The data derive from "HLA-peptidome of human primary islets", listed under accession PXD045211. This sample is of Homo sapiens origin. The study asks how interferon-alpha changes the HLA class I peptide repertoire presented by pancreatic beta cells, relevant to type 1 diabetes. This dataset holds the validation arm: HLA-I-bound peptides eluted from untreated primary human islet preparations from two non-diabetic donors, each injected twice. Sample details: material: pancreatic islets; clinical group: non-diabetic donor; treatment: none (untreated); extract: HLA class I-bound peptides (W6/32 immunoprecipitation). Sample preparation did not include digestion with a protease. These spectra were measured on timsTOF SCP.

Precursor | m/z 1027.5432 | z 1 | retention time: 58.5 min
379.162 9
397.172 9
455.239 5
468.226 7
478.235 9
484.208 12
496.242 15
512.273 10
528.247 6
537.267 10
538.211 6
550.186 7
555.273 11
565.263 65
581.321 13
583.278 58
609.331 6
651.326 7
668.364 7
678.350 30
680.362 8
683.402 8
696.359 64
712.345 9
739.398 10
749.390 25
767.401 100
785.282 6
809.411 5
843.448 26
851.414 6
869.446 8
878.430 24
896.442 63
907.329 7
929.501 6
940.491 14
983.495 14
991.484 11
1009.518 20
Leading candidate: SPPDSVLAEL
Confidence: high, 99%
Alternatives: none close
Modifications: none | Calculated mass: 1026.5233 Da | Error: +12.2 ppm | Share of listed intensity explained: 77% | Bond coverage: 8 of 9 | From protein: AP-4 complex accessory subunit RUSC2 (RUSC2, Q8N2Y8) | Residues: 1347-1356 | Organism: Homo sapiens | Order not shown by the fragments: P3-D4
Matched peaks: 843.448 [y8]; 940.491 [y9]; 397.172 [b4]; 484.208 [b5]; 583.278 [b6]; 696.359 [b7]; 767.401 [b8]; 896.442 [b9]; 565.263 [b6-H2O]; 678.350 [b7-H2O]; 749.390 [b8-H2O]; 878.430 [b9-H2O]; 555.273 [a6]; 668.364 [a7]; 739.398 [a8]; 1009.518 [p-H2O]; 496.242 [internal PPDSV]; 512.273 [internal PDSVL]; 609.331 [internal PPDSVL]